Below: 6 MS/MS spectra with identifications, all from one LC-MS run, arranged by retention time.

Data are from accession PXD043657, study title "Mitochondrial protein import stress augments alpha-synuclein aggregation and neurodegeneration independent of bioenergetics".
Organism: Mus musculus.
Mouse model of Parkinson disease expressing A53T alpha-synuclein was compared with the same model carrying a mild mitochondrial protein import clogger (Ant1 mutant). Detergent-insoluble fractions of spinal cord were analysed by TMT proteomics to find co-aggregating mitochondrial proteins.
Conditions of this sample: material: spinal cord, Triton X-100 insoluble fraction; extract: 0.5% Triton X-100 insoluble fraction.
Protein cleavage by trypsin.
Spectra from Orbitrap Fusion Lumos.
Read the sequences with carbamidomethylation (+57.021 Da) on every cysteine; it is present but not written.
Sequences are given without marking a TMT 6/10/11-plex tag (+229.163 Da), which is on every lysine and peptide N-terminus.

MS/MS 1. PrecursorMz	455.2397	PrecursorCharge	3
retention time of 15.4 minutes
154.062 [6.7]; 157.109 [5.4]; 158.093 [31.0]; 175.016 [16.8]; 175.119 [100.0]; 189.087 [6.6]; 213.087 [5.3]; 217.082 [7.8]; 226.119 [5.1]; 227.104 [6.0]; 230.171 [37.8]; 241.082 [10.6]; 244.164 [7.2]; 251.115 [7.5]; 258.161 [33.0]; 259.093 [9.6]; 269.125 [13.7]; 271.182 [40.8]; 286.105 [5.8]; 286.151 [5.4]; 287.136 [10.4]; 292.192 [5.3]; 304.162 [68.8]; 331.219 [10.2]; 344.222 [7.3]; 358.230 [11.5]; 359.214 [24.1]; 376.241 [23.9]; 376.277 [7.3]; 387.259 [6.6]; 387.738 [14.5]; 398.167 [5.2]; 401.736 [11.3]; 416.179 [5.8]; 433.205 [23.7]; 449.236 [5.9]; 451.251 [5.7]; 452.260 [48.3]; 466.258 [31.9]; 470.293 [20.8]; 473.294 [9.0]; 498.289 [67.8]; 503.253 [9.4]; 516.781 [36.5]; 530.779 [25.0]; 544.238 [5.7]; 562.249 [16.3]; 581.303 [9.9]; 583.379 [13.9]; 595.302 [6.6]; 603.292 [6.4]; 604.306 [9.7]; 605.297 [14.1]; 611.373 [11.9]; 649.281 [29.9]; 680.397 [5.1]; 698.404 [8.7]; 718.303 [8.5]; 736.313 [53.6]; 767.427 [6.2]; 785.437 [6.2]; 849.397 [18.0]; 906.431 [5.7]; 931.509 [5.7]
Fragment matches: {"y1 +R": 175.12, "y2 +E": 304.16, "y3 +E": 433.21, "y4 +E": 562.25, "y5 +S": 649.28, "y6 +S": 736.31, "y7 +I": 849.40, "y8^2 +R": 503.25, "b1 +E": 359.21, "b2^2 +R": 258.16, "b5^2 +ISS": 401.74, "b6 +E": 931.51, "b6^2": 466.26, "b7^2 +E": 530.78, "b8^2 +E": 595.30, "y1-H2O": 157.11, "y1-NH3": 158.09, "y2-H2O": 286.15, "y2-NH3": 287.14, "y3-NH3": 416.18, "y4-H2O": 544.24, "y6-H2O": 718.30, "b2-NH3": 498.29, "b3-NH3": 611.37, "b4-NH3": 698.40, "b5-NH3": 785.44, "a1": 331.22, "p-H2O^3": 449.24, "int SE-CO": 189.09, "int SE": 217.08, "int EE-H2O": 241.08, "int EE": 259.09, "tag ion": 230.17}
Proposed sequence: ERISSEEER
Est. probability: 99%
Other possibilities: n/a
Calculated monoisotopic mass: 1362.6942 Da

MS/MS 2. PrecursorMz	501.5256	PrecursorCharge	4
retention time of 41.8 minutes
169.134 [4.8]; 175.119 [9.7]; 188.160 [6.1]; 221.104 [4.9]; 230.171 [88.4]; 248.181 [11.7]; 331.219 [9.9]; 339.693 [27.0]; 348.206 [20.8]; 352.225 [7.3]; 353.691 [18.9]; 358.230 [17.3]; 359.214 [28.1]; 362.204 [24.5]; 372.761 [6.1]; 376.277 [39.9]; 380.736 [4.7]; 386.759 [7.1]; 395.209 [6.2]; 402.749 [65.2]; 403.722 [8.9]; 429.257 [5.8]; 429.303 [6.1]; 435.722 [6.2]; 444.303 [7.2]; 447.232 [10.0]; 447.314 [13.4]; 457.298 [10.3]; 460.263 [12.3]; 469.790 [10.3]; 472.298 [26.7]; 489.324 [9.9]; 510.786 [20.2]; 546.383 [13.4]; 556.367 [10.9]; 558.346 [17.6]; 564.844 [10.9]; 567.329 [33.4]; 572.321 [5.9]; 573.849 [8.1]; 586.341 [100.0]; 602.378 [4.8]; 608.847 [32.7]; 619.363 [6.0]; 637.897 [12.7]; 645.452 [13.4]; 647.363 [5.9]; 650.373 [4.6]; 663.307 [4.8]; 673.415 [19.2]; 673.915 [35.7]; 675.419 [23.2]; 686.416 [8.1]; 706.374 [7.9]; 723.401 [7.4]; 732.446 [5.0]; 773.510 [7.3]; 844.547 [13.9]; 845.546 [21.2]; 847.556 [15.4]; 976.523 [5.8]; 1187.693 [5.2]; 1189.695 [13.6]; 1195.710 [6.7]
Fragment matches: {"y1 +K": 376.28, "y4^2 +GNR": 352.23, "y5^2 +T": 402.75, "y6^2 +D": 460.26, "y7^2 +T": 510.79, "y8^2 +L": 567.33, "b1 +E": 359.21, "b2 +L": 472.30, "b3 +N": 586.34, "b4 +H": 723.40, "b4^2": 362.20, "b5^2 +M[+15.9949]": 435.72, "y4-NH3": 686.42, "b4-NH3": 706.37, "b4-NH3^2": 353.69, "a1": 331.22, "a2": 444.30, "a3": 558.35, "tag ion": 230.17}
Proposed sequence: ELNHM[+15.9949]LTDTGNRK
Est. probability: 99%
Other possibilities: n/a
Calculated monoisotopic mass: 2002.0672 Da

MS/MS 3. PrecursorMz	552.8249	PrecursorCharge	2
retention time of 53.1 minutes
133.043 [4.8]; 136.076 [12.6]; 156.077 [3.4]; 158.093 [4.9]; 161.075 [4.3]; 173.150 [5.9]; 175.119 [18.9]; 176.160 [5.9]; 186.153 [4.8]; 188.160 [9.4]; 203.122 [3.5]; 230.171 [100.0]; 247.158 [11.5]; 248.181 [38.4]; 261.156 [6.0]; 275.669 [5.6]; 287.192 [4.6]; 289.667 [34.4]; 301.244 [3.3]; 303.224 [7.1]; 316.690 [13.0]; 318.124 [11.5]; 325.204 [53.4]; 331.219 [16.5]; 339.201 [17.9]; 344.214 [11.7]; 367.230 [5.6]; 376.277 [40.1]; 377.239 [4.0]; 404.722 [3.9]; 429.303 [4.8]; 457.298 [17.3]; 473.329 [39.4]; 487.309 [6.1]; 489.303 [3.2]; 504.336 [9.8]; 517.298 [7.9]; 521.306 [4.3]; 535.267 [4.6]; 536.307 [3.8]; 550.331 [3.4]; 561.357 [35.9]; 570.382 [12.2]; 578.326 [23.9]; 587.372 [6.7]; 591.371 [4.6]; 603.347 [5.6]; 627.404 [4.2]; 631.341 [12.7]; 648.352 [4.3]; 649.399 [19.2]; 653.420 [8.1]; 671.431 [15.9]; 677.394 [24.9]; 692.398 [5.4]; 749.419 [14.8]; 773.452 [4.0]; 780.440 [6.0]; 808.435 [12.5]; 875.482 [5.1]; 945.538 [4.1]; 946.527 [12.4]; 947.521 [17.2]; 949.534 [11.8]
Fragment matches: {"y1 +R": 175.12, "y4 +TVC": 535.27, "y5 +I": 648.35, "b1 +N": 344.21, "b2 +L": 457.30, "b3 +I": 570.38, "b4 +T": 671.43, "y1-NH3": 158.09, "y2-NH3": 318.12, "b4-H2O": 653.42, "a2": 429.30, "immonium C(cam)": 133.04, "tag ion": 230.17}
Proposed sequence: NLITVCR
Est. probability: 90%
Other possibilities: n/a
Calculated monoisotopic mass: 1103.6324 Da

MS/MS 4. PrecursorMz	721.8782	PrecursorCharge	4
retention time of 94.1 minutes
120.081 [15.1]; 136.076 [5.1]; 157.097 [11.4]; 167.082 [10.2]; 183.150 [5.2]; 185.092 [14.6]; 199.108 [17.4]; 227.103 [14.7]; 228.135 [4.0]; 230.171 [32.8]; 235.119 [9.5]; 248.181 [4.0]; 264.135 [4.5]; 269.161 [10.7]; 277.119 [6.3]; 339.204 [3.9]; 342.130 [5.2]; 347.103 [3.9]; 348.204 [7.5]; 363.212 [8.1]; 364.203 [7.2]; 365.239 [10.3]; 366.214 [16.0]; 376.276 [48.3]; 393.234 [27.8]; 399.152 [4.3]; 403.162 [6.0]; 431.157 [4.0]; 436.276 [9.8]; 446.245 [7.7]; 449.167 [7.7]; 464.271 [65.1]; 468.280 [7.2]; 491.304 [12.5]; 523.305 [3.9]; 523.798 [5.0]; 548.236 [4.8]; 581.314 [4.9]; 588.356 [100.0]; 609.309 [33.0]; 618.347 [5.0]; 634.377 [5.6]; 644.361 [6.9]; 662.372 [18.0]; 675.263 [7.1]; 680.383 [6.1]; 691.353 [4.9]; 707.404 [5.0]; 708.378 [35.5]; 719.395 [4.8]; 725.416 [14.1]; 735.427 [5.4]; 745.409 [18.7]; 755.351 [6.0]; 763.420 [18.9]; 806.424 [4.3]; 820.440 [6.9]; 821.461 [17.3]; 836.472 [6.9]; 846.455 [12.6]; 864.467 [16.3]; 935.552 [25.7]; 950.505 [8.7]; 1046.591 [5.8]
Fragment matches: {"y1 +K": 376.28, "y2 +D": 491.30, "y3 +P": 588.36, "y4 +H": 725.42, "y4^2": 363.21, "y6 +PL": 935.55, "y6^2": 468.28, "b1 +Y": 393.23, "b2 +A": 464.27, "b4 +PT": 662.37, "b5 +T": 763.42, "b6 +T": 864.47, "y4-H2O": 707.40, "y7-NH3": 1046.59, "y7-H2O^2": 523.31, "y7-NH3^2": 523.80, "b4-H2O": 644.36, "b5-H2O": 745.41, "b6-H2O": 846.46, "a1": 365.24, "a2": 436.28, "a4": 634.38, "a5": 735.43, "a6": 836.47, "int PS-CO": 157.10, "int PS-H2O": 167.08, "int PS": 185.09, "int PT": 199.11, "int PE": 227.10, "int VQ": 228.14, "int HP": 235.12, "int FE": 277.12, "int QPL": 339.20, "int PED": 342.13, "int PLH": 348.20, "int PEDG": 399.15, "int EDGF": 449.17, "int PEDGFE": 675.26, "immonium F": 120.08, "immonium Y": 136.08, "tag ion": 230.17}
Proposed sequence: YAPTTTPSPEDGFEVQPLHPDK
Est. probability: 90%
Other possibilities: n/a
Calculated monoisotopic mass: 2883.4696 Da
Another precursor seems to contribute: DTYVIECEGIGM[+15.9949]ANPHL, 3+, precursor 722.02. Ions: y2 269.16, y3 366.21, b2 446.25, b3 609.31, b4 708.38, y7 755.35, b5 821.46, b6 950.51

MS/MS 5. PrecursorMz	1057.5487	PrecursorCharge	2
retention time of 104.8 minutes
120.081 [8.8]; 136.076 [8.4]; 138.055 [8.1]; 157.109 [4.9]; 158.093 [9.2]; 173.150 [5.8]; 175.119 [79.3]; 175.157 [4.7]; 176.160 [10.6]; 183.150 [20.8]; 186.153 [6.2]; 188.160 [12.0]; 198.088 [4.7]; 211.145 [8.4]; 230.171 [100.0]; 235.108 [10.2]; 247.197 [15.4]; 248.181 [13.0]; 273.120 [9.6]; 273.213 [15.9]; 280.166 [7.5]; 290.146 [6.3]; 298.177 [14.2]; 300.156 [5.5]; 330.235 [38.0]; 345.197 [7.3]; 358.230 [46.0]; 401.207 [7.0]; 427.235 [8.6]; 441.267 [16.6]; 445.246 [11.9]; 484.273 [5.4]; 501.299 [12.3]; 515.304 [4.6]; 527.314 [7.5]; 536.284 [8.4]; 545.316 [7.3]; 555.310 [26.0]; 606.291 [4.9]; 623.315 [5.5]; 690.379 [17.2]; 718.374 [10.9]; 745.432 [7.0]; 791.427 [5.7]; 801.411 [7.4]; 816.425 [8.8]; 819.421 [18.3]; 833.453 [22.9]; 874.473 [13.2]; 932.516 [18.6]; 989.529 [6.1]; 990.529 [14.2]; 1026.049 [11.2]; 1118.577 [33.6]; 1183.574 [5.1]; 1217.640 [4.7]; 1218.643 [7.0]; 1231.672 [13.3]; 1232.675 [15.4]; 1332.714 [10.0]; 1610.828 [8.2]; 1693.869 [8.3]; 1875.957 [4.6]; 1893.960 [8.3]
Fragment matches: {"y1 +R": 175.12, "y2 +D": 290.15, "y4 +FV": 536.28, "y5 +S": 623.32, "y7 +PI": 833.45, "y8 +V": 932.52, "y10 +GE": 1118.58, "y11 +I": 1231.67, "y12 +T": 1332.71, "b1 +Q": 358.23, "y1-H2O": 157.11, "y1-NH3": 158.09, "y2-NH3": 273.12, "y5-NH3": 606.29, "y7-NH3": 816.43, "b2-CH4SO": 441.27, "b3-CH4SO": 555.31, "b4-CH4SO": 718.37, "b5-CH4SO": 819.42, "b7-CH4SO": 989.53, "b9-CH4SO": 1217.64, "a1": 330.24, "int PIS-H2O": 280.17, "int PIS": 298.18, "int IGE": 300.16, "int TIGE": 401.21, "int PISF": 445.25, "immonium F": 120.08, "immonium Y": 136.08, "tag ion": 230.17, "b9-CH4SO+i": 1218.64, "y11+i": 1232.68}
Proposed sequence: QM[+15.9949]NYTIGEVPISFVDR
Est. probability: 99%
Other possibilities: n/a
Calculated monoisotopic mass: 2113.0717 Da

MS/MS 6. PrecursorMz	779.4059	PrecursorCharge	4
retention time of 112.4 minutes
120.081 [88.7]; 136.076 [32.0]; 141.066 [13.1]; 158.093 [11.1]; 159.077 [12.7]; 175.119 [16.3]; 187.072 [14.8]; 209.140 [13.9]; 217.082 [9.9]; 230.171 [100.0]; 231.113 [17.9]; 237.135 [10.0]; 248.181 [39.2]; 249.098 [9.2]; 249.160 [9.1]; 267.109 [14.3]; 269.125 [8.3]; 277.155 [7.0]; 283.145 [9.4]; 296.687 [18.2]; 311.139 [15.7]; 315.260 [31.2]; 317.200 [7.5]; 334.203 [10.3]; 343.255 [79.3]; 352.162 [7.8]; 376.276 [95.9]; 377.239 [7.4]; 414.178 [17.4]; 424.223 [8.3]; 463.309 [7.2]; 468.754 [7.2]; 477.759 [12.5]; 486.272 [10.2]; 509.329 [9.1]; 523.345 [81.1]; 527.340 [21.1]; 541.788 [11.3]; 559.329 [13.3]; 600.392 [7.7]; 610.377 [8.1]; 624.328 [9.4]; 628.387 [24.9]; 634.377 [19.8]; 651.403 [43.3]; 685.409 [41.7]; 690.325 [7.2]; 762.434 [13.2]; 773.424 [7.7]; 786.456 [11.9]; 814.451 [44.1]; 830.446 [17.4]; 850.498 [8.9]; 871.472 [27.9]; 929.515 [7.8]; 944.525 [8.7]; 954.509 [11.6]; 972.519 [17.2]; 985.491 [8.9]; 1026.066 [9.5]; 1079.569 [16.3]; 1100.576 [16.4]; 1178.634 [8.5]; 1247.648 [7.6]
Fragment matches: {"y1 +K": 376.28, "y2 +F": 523.35, "y3 +Q": 651.40, "y5 +AQ": 850.50, "y7 +DN": 1079.57, "y8 +V": 1178.63, "b1 +L": 343.26, "b3 +PS": 527.34, "b4 +T": 628.39, "b5 +G": 685.41, "b6 +E": 814.45, "b7 +G": 871.47, "b8 +T": 972.52, "b9 +Q": 1100.58, "b10 +F": 1247.65, "y3-NH3": 634.38, "y4-NH3": 762.43, "b3-H2O": 509.33, "b4-H2O": 610.38, "b8-H2O": 954.51, "a1": 315.26, "a4": 600.39, "a6": 786.46, "a8": 944.53, "int TG-H2O": 141.07, "int TG": 159.08, "int GE": 187.07, "int HV-CO": 209.14, "int HV": 237.14, "int EH-H2O": 249.10, "int YL-CO": 249.16, "int EH": 267.11, "int YL": 277.16, "int FY-CO": 283.15, "int FY": 311.14, "int HVD": 352.16, "int FEH": 414.18, "int FYL": 424.22, "immonium F": 120.08, "immonium Y": 136.08, "tag ion": 230.17}
Proposed sequence: LPSTGEGTQFYLFEHVDNAQQFK
Est. probability: 99%
Other possibilities: n/a
Calculated monoisotopic mass: 3113.5864 Da